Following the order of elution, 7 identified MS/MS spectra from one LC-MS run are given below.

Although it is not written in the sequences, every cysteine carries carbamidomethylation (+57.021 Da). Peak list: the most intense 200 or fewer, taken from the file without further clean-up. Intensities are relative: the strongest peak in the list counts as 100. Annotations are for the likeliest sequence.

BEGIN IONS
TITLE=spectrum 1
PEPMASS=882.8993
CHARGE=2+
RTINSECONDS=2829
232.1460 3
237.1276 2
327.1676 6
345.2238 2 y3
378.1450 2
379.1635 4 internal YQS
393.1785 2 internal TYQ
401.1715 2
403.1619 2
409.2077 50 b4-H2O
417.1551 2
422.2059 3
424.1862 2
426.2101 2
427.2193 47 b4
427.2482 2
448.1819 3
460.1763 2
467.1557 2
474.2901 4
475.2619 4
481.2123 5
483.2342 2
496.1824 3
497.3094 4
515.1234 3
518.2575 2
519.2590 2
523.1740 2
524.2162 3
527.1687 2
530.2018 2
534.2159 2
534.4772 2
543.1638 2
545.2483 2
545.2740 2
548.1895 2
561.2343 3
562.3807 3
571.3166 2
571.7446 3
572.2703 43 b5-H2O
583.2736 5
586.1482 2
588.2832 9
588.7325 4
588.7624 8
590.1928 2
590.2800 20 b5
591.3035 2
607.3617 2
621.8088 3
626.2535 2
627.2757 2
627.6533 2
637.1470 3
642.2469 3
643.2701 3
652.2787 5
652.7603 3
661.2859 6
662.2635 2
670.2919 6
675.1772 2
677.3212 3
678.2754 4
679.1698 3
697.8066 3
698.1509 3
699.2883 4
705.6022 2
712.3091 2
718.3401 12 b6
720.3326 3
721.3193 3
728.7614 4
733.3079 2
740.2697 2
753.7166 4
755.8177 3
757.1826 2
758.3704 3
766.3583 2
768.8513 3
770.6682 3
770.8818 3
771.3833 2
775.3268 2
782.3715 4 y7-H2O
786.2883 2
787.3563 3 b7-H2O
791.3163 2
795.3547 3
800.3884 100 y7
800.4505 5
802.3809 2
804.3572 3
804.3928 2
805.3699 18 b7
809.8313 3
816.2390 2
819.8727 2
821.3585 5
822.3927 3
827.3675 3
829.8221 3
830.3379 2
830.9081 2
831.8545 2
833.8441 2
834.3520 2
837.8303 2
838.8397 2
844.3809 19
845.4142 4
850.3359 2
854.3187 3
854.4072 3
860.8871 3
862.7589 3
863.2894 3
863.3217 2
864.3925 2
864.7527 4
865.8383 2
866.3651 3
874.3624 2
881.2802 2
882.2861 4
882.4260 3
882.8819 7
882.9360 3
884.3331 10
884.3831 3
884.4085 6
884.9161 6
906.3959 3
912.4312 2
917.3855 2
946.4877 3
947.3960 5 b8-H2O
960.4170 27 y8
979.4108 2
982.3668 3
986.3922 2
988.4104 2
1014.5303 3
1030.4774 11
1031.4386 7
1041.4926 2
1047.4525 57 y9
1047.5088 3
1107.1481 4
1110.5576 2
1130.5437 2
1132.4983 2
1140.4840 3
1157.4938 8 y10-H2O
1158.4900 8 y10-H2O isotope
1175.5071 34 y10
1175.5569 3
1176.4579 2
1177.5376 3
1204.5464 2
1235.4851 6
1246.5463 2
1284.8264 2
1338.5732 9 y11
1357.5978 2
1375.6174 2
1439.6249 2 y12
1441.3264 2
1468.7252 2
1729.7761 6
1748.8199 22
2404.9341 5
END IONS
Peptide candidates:
#1 [-17.0265]-QTITYQSCPNDEAVR, 0.90
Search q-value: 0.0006

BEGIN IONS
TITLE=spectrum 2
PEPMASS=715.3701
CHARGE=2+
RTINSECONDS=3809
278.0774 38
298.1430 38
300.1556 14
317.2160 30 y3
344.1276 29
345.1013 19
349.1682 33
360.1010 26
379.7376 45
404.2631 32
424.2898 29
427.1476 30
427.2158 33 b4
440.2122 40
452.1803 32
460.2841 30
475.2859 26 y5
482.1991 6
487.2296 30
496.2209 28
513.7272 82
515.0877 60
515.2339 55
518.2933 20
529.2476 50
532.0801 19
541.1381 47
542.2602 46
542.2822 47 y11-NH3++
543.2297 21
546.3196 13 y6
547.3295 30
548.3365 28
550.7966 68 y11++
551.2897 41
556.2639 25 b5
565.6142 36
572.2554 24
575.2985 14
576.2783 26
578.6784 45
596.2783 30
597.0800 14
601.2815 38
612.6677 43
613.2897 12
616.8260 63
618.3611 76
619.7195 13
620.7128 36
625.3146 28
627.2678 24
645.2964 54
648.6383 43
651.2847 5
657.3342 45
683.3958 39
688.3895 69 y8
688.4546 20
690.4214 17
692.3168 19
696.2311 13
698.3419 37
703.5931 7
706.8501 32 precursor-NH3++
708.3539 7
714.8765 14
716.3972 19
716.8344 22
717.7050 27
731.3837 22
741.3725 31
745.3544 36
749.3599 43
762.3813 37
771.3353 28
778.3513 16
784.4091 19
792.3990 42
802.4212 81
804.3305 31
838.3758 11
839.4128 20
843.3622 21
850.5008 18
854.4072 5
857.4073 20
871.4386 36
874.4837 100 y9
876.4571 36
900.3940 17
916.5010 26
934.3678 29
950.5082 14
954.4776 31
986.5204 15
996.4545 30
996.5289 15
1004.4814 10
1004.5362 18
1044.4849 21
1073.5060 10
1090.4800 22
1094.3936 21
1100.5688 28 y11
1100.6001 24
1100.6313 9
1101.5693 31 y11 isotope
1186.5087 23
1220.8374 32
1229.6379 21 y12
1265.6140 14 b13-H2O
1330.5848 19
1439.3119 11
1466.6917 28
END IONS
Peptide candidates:
#1 SLEPEWAAAASAVK, 0.99
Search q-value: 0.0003

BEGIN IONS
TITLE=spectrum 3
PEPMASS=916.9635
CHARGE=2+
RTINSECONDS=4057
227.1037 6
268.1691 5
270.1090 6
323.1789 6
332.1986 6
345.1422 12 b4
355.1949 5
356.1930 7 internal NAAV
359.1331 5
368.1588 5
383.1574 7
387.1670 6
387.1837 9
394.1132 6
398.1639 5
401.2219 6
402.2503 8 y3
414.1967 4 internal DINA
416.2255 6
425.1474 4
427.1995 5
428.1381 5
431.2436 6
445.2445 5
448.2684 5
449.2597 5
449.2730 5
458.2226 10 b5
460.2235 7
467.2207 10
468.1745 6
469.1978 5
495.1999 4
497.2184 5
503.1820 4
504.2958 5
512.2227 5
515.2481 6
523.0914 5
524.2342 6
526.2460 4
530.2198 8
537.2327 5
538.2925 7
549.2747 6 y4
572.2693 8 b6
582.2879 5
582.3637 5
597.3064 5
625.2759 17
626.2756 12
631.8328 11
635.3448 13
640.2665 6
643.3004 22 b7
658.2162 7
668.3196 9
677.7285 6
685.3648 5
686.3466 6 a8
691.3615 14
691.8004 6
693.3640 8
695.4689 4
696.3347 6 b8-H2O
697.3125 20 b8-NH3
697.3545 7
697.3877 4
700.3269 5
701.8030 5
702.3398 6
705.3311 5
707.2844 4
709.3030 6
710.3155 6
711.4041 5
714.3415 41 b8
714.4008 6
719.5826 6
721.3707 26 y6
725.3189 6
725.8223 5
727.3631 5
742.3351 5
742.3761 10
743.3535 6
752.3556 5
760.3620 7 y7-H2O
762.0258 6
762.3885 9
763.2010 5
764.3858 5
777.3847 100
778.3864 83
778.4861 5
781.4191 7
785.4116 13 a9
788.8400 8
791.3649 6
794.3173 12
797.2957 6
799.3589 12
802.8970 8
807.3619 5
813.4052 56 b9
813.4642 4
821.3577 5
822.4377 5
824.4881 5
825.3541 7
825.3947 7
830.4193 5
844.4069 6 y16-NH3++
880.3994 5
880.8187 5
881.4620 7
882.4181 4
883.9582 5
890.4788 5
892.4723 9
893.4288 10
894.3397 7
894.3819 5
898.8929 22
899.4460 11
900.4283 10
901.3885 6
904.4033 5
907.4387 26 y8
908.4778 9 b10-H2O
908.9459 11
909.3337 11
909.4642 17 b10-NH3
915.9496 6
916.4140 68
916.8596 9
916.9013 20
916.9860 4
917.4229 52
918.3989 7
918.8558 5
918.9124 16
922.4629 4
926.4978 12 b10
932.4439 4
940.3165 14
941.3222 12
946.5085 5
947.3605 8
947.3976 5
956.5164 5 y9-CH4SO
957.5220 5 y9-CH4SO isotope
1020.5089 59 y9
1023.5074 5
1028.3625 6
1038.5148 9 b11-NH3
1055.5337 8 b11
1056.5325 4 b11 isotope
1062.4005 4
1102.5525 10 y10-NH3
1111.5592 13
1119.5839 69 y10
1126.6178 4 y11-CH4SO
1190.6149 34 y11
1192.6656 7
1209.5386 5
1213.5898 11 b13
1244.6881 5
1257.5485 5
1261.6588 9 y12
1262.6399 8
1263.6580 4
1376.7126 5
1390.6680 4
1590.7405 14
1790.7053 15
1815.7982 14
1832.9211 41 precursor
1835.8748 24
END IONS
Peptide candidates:
#1 GATDINAAVLEGTAM[+15.9949]LNR, 0.99
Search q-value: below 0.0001

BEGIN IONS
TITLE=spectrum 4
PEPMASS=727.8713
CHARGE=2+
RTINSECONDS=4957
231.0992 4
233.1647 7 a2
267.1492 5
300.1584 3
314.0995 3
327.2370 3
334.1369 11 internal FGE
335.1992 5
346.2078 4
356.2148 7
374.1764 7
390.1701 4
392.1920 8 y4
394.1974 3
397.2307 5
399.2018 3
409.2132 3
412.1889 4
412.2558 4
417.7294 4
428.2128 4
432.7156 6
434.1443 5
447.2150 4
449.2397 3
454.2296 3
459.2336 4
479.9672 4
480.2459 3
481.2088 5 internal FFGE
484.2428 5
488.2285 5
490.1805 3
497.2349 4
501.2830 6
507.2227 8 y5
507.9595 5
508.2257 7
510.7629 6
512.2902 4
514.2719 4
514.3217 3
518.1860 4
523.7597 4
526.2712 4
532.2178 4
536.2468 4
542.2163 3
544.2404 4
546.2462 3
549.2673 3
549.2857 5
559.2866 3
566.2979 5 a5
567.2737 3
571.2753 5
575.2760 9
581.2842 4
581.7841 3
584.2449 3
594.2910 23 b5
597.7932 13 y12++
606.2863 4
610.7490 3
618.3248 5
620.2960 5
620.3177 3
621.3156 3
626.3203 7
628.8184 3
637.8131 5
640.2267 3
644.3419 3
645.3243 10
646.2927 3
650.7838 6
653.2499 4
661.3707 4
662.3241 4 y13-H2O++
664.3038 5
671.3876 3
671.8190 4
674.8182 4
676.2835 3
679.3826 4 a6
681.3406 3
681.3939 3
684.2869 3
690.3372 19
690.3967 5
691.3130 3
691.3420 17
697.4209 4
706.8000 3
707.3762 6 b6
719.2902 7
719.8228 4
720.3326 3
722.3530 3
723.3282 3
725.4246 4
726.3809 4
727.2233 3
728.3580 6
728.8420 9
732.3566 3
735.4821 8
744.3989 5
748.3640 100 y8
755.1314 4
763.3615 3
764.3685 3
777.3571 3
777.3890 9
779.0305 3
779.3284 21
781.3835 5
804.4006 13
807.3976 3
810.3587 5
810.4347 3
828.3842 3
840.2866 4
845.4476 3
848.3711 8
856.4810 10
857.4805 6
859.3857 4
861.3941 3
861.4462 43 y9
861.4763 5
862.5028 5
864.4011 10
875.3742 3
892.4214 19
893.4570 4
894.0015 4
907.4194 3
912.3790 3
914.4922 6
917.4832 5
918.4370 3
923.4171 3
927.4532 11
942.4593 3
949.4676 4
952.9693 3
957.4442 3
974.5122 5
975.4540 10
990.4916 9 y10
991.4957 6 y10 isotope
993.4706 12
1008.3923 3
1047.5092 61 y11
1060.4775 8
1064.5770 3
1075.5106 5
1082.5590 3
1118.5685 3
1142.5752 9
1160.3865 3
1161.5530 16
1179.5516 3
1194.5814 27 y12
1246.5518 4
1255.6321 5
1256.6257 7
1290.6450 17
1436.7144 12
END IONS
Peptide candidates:
#1 LFFGEIGALDGGMK, 0.99
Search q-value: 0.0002

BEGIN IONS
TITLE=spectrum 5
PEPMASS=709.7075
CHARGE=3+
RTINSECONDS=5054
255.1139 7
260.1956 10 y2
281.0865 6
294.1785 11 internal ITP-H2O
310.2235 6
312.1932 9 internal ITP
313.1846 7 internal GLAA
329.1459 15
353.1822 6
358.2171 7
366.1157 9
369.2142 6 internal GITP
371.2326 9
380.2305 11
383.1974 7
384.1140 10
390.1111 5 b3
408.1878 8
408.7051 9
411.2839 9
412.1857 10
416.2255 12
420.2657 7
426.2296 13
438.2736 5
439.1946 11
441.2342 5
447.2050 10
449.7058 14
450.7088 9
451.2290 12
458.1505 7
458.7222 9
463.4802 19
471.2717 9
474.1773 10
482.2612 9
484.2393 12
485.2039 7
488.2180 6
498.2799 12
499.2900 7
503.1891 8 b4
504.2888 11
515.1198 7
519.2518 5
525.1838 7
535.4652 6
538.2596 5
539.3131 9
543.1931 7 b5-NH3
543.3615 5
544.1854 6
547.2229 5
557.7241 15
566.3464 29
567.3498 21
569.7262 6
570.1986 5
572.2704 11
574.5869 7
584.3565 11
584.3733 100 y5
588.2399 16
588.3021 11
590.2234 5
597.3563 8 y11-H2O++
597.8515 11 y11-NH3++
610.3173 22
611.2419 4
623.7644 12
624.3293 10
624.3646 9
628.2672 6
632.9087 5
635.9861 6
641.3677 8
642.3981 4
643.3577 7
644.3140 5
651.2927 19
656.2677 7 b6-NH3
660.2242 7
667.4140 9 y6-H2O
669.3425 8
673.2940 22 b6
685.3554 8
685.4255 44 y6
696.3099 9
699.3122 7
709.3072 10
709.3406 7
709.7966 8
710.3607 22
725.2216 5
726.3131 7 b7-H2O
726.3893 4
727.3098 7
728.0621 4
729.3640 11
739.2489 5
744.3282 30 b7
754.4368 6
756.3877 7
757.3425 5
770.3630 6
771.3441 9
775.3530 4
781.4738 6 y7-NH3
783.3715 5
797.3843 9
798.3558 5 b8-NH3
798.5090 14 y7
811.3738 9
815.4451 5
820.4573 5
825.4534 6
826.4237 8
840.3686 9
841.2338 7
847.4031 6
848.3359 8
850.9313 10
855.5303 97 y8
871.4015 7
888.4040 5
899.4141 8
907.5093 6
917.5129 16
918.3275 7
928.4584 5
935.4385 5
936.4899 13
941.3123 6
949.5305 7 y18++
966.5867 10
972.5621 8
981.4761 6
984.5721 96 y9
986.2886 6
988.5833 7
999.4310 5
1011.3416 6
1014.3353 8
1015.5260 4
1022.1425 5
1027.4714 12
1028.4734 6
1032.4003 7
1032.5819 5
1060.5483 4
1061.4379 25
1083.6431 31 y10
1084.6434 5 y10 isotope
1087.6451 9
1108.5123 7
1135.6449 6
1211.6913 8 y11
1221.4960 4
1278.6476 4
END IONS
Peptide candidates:
#1 DNCIGLAATQVEGITPLNLK, 0.99
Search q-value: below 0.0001
Protein: C3/C5 convertase (LOC115204449, A0A673WEB9)

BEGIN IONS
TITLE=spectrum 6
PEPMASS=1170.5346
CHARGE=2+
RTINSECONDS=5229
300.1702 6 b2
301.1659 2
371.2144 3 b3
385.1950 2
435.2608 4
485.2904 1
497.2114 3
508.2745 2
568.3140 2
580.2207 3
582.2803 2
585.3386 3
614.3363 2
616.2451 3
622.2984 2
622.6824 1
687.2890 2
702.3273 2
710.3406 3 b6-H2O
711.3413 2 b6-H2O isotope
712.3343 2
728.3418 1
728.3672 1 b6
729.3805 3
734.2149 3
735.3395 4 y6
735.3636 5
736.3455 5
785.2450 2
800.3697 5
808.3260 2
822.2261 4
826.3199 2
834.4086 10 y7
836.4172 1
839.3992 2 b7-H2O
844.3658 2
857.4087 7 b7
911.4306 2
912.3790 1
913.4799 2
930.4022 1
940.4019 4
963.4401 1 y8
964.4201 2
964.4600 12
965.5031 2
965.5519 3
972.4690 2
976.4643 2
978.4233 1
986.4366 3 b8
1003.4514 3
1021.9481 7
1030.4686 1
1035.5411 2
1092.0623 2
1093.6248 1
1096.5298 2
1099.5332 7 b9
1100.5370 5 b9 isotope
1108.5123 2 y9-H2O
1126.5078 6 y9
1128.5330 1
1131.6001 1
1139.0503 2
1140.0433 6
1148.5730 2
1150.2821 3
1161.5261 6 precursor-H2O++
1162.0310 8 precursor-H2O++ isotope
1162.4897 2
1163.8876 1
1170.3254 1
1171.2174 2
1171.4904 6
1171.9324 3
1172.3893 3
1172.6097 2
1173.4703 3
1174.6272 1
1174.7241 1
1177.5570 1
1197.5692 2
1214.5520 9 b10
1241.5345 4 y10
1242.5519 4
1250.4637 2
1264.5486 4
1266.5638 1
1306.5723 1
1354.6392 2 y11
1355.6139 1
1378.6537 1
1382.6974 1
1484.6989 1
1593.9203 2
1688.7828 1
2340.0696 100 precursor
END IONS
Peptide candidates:
#1 LWAIEDEEIDYEVNDALM[+15.9949]R, 0.99
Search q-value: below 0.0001

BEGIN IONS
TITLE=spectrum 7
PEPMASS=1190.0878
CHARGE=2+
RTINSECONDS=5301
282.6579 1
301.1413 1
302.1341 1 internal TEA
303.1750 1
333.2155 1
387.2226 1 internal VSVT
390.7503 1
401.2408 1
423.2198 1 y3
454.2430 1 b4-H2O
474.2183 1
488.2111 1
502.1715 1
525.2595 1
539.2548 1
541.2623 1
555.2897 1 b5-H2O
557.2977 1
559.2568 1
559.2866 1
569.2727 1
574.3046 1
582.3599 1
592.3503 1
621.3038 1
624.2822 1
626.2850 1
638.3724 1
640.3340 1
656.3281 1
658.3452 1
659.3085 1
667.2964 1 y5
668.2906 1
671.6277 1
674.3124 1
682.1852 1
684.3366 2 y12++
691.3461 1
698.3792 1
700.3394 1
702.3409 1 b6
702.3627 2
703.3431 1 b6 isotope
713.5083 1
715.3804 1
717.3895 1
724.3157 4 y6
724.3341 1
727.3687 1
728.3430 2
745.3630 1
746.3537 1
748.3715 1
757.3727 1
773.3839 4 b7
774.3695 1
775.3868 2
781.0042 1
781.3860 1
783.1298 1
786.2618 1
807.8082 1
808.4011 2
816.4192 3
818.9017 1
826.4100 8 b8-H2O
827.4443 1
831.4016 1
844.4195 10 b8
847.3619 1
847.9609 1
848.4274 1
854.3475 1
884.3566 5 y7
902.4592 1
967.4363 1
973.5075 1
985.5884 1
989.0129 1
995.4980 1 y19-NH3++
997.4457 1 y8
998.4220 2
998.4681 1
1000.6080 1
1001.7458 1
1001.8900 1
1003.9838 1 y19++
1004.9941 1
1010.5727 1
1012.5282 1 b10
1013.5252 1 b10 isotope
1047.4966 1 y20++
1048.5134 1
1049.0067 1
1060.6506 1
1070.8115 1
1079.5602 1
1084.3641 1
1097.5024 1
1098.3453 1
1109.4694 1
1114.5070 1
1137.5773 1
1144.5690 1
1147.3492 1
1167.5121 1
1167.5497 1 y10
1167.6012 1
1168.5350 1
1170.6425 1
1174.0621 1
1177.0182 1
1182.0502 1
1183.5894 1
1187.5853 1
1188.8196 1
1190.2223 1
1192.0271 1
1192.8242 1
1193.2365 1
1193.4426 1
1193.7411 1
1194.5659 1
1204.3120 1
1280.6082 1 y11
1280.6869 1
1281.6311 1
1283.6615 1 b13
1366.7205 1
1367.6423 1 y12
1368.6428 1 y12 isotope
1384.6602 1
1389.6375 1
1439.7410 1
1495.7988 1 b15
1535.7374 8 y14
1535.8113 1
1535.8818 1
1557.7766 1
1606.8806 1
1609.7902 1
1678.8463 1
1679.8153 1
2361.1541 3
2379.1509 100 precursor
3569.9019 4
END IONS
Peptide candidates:
#1 WVSVTEAAPASLAVLCGEDEFK, 0.90
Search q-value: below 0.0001

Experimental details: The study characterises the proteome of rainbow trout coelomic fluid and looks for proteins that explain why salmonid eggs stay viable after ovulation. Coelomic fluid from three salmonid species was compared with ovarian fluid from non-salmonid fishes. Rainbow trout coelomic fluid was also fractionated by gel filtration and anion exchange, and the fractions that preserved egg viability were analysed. The digestion used trypsin. The instrument was timsTOF Pro.